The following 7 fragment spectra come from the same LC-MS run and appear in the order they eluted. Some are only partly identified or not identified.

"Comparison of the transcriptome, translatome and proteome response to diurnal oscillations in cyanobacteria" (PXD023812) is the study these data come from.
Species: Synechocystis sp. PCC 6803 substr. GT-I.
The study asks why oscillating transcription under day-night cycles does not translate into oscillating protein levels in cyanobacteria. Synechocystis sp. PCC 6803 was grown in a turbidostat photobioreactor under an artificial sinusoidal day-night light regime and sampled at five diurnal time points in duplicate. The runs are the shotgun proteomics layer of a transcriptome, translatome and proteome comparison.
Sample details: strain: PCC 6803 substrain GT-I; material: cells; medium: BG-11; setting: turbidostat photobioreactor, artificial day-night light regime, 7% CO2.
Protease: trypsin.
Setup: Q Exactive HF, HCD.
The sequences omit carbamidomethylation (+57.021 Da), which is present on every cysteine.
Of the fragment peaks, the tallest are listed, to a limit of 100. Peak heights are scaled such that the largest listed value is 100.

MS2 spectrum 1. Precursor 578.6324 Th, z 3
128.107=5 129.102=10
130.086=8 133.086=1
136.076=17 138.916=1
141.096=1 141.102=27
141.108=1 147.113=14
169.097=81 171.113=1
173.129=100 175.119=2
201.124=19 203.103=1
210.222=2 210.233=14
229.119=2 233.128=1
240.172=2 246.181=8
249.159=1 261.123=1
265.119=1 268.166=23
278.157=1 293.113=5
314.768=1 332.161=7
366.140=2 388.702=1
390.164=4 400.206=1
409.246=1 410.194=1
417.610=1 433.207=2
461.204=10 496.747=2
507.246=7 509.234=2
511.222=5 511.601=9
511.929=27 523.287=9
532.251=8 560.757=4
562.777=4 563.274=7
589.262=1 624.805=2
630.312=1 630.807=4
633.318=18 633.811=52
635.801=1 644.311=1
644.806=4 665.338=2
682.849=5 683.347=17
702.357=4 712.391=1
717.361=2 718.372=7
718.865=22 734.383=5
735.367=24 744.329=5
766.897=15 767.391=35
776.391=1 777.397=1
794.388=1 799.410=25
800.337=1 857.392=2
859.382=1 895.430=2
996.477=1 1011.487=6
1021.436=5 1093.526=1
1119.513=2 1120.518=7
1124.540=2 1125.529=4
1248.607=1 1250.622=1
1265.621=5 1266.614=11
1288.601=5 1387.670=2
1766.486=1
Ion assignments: 147.113 = y(1), 246.181 = y(2), 409.246 = y(3), 523.287 = y(4), 735.367 = y(6), 1266.614 = y(10), 633.811 = y(10)++, 683.347 = y(11)++, 718.865 = y(12)++, 767.391 = y(13)++, 511.929 = y(13)+++, 201.124 = b(2), 794.388 = b(14)++, 129.102 = y(1)-H2O, 130.086 = y(1)-NH3, 1248.607 = y(10)-H2O, 624.805 = y(10)-H2O++, 173.129 = a(2), 141.102 = PA-CO internal, 169.097 = PA internal, 171.113 = AV internal, 233.128 = PY-CO internal, 261.123 = PY internal, 268.166 = VPA internal, 532.251 = PYRD internal, 589.262 = PN[Deamidated]NYV internal, 744.329 = PYRDPN[Deamidated] internal, 136.076 = imm(Y)
Call: TVPAVPYRDPN[Deamidated]NYVK
How sure: 0.90
Close rivals: TVPAVPYRDPNN[Deamidated]YVK [0.05]
The fragments leave the site open.
Matched intensity: 67% | Precursor neutral mass: 1732.875 Da | Stretches of unproven order: T1-V2, P6-D9, P10-N11

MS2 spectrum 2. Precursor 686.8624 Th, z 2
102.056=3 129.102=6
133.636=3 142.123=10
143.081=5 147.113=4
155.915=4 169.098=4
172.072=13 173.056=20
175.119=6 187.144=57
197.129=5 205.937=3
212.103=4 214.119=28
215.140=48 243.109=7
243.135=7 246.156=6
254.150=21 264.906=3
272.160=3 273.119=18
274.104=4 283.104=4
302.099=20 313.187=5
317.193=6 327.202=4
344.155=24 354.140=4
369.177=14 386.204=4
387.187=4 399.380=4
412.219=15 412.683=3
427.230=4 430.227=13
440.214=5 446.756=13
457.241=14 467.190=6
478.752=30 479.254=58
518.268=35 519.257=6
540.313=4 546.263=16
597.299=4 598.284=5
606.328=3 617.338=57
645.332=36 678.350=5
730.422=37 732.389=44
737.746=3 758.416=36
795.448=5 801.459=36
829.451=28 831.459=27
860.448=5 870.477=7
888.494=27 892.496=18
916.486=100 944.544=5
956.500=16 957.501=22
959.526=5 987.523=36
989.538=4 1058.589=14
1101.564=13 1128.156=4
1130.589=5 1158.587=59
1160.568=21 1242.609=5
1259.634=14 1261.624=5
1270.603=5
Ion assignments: 175.119 = y(1), 246.156 = y(2), 317.193 = y(3), 546.263 = y(5), 645.332 = y(6), 758.416 = y(7), 829.451 = y(8), 916.486 = y(9), 987.523 = y(10), 1101.564 = y(11), 1158.587 = y(12), 1259.634 = y(13), 215.140 = b(2), 272.160 = b(3), 386.204 = b(4), 457.241 = b(5), 1242.609 = y(13)-NH3, 197.129 = b(2)-H2O, 254.150 = b(3)-H2O, 369.177 = b(4)-NH3, 440.214 = b(5)-NH3, 597.299 = b(7)-H2O, 598.284 = b(7)-NH3, 187.144 = a(2), 678.350 = parent-NH3++, 143.081 = AA internal, 172.072 = GN internal, 243.109 = GNA internal, 273.119 = TGN internal, 344.155 = TGNA internal
Call: ITGNASAIVS[Formyl]NAAR
How sure: 0.75
Close rivals: ITGNAS[Formyl]AIVSNAAR [0.05]; another sequence or form [0.20]
The fragments leave the site open.
Precursor neutral mass: 1371.710 Da

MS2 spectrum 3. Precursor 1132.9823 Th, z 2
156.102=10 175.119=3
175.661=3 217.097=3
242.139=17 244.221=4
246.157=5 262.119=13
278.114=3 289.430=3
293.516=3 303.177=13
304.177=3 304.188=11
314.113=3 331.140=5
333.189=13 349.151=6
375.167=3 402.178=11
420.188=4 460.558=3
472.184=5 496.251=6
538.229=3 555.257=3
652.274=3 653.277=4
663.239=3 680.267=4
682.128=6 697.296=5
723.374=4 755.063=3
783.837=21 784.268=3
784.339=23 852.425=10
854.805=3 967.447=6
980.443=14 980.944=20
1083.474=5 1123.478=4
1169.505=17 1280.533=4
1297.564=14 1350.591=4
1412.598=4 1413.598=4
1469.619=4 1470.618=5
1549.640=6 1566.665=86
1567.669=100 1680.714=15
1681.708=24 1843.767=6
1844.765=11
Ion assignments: 175.119 = y(1), 246.157 = y(2), 333.189 = y(3), 496.251 = y(4), 723.374 = y(6), 852.425 = y(7), 967.447 = y(8), 1169.505 = y(10), 1297.564 = y(11), 1412.598 = y(12), 1469.619 = y(13), 1566.665 = y(14), 783.837 = y(14)++, 1680.714 = y(15), 1843.767 = y(16), 262.119 = b(2), 349.151 = b(3), 420.188 = b(4), 697.296 = b(6), 1280.533 = y(11)-NH3, 1549.640 = y(14)-NH3, 331.140 = b(3)-H2O, 402.178 = b(4)-H2O, 680.267 = b(6)-NH3, 1123.478 = parent-NH3++, 278.114 = YN internal, 375.167 = YNP internal, 784.339 = y(14)++ 13C, 1413.598 = y(12) 13C, 1470.618 = y(13) 13C, 1567.669 = y(14) 13C, 1681.708 = y(15) 13C, 1844.765 = y(16) 13C
Call: FNSAYNPGDQSDDENLYSAR as its M+2 isotope
How sure: 0.99
Matched intensity: 75% | Precursor neutral mass: 2263.950 Da (M+2 peak) | Stretches of unproven order: F1-N2, S11-D12, N15-L16

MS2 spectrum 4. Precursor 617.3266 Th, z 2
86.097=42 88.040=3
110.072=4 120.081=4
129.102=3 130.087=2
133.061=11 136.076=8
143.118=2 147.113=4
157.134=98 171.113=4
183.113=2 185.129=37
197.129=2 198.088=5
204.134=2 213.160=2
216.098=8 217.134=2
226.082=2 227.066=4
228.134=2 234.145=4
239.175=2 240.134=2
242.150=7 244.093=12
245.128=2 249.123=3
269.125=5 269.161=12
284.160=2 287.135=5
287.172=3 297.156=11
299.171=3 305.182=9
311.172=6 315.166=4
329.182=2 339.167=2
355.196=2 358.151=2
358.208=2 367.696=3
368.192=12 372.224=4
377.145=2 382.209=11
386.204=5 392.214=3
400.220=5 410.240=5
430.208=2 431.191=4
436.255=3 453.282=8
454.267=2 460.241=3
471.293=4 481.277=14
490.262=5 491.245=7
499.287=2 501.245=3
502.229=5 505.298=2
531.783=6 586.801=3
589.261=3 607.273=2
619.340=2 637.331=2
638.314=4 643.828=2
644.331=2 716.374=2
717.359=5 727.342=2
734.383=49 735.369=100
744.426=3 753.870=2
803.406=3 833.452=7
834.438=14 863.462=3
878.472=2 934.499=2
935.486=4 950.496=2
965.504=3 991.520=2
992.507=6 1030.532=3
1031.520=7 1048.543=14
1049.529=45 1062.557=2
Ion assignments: 147.113 = y(1), 234.145 = y(2), 305.182 = y(3), 491.245 = y(5), 638.314 = y(6), 735.369 = y(7), 368.192 = y(7)++, 834.438 = y(8), 935.486 = y(9), 992.507 = y(10), 1049.529 = y(11), 185.129 = b(2), 242.150 = b(3), 299.171 = b(4), 400.220 = b(5), 499.287 = b(6), 129.102 = y(1)-H2O, 130.087 = y(1)-NH3, 287.172 = y(3)-H2O, 717.359 = y(7)-H2O, 1031.520 = y(11)-H2O, 382.209 = b(5)-H2O, 481.277 = b(6)-H2O, 157.134 = a(2), 372.224 = a(5), 471.293 = a(6), 143.118 = LG-CO internal, 171.113 = LG internal, 197.129 = VP internal, 198.088 = GGT-H2O internal, 216.098 = GGT internal, 217.134 = PF-CO internal, 228.134 = LGG internal, 245.128 = PF internal, 315.166 = GGTV internal, 329.182 = LGGT internal, 355.196 = GTVP internal, 431.191 = PFGQ[Deamidated] internal, 502.229 = PFGQ[Deamidated]A internal, 589.261 = PFGQ[Deamidated]AS internal, 86.097 = imm(L/I), 120.081 = imm(F)
Call: ALGGTVPFGQ[Deamidated]ASK
How sure: 0.90
Matched intensity: 65% | Precursor neutral mass: 1232.639 Da | Stretches of unproven order: A1-L2, G9-Q10

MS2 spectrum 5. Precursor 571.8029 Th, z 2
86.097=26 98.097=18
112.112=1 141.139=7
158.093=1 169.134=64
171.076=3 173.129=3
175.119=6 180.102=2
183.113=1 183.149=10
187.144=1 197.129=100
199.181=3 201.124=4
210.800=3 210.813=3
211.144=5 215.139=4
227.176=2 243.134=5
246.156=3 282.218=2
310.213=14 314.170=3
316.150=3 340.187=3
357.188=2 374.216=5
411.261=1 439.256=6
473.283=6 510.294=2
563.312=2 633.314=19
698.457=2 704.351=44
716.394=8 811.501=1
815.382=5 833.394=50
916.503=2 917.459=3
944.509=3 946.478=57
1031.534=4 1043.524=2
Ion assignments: 175.119 = y(1), 246.156 = y(2), 374.216 = y(3), 473.283 = y(4), 633.314 = y(5), 704.351 = y(6), 833.394 = y(7), 946.478 = y(8), 197.129 = b(2), 310.213 = b(3), 439.256 = b(4), 510.294 = b(5), 158.093 = y(1)-NH3, 357.188 = y(3)-NH3, 815.382 = y(7)-H2O, 98.097 = a(1), 169.134 = a(2), 282.218 = a(3), 411.261 = a(4), 215.139 = LE-CO internal, 243.134 = LE internal, 314.170 = ALE internal, 86.097 = imm(L/I)
Call: [Delta:H(2)C(2)]-VALEACVQAR
How sure: 0.75
Close rivals: another sequence or form [0.25]
Precursor neutral mass: 1141.591 Da

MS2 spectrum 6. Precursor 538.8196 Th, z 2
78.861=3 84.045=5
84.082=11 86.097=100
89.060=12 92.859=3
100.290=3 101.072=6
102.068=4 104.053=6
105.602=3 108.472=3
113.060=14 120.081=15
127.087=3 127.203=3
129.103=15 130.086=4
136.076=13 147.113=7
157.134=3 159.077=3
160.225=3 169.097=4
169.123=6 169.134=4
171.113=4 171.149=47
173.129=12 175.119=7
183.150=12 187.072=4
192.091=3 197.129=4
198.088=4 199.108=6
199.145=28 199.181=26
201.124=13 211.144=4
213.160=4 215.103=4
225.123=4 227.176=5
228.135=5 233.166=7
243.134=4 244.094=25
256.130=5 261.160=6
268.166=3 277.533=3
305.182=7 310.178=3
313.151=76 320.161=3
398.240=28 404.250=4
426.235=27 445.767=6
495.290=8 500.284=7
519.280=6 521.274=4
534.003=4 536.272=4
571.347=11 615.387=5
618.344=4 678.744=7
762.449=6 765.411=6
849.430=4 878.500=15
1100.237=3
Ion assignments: 147.113 = y(1), 305.182 = y(3), 404.250 = y(4), 519.280 = y(5), 618.344 = y(6), 765.411 = y(7), 878.500 = y(8), 199.145 = b(2), 129.103 = y(1)-H2O, 130.086 = y(1)-NH3, 171.149 = a(2), 84.082 = imm(K-NH3), 86.097 = imm(L/I), 120.081 = imm(F)
Call: VVLFVN[Deamidated]VASK
How sure: 0.90
Matched intensity: 36% | Precursor neutral mass: 1075.625 Da | Stretches of unproven order: A8-S9

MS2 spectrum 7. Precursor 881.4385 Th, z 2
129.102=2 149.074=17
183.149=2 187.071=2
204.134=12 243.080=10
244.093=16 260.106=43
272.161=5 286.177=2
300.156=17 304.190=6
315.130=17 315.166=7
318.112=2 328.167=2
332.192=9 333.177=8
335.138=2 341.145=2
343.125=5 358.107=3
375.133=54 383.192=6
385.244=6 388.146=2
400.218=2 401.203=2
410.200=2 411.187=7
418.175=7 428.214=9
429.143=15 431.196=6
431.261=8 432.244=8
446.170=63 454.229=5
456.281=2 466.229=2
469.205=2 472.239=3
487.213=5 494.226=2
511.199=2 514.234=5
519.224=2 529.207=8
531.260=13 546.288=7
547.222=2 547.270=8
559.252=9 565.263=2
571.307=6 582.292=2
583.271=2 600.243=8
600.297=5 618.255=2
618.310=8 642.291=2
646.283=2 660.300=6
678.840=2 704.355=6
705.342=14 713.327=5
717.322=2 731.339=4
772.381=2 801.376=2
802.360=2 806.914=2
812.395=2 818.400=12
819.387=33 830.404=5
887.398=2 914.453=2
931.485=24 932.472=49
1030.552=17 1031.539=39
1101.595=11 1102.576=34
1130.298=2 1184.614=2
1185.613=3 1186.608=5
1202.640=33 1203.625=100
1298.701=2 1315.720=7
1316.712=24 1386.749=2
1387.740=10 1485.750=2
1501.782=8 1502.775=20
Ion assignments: 204.134 = y(2), 333.177 = y(3), 432.244 = y(4), 547.270 = y(5), 618.310 = y(6), 705.342 = y(7), 819.387 = y(8), 410.200 = y(8)++, 932.472 = y(9), 1031.539 = y(10), 1102.576 = y(11), 1203.625 = y(12), 1316.712 = y(13), 1387.740 = y(14), 1502.775 = y(15), 260.106 = b(2), 375.133 = b(3), 446.170 = b(4), 559.252 = b(5), 660.300 = b(6), 731.339 = b(7), 830.404 = b(8), 129.102 = y(1)-H2O, 315.166 = y(3)-H2O, 600.297 = y(6)-H2O, 801.376 = y(8)-H2O, 802.360 = y(8)-NH3, 914.453 = y(9)-H2O, 1185.613 = y(12)-H2O, 1186.608 = y(12)-NH3, 1298.701 = y(13)-H2O, 1485.750 = y(15)-NH3, 806.914 = y(16)-H2O++, 243.080 = b(2)-NH3, 358.107 = b(3)-NH3, 429.143 = b(4)-NH3, 642.291 = b(6)-H2O, 713.327 = b(7)-H2O, 812.395 = b(8)-H2O, 418.175 = a(4), 531.260 = a(5), 187.071 = DA internal, 244.093 = QD internal, 272.161 = TAV internal, 286.177 = AIT internal, 300.156 = DAI internal, 315.130 = QDA internal, 385.244 = ITAV internal, 388.146 = NSAD internal, 401.203 = DAIT internal, 428.214 = QDAI internal
Call: MQDAITAVINSADVQ[Deamidated]GK
How sure: 0.90
Matched intensity: 72% | Precursor neutral mass: 1760.862 Da | Stretches of unproven order: M1-Q2, G16-K17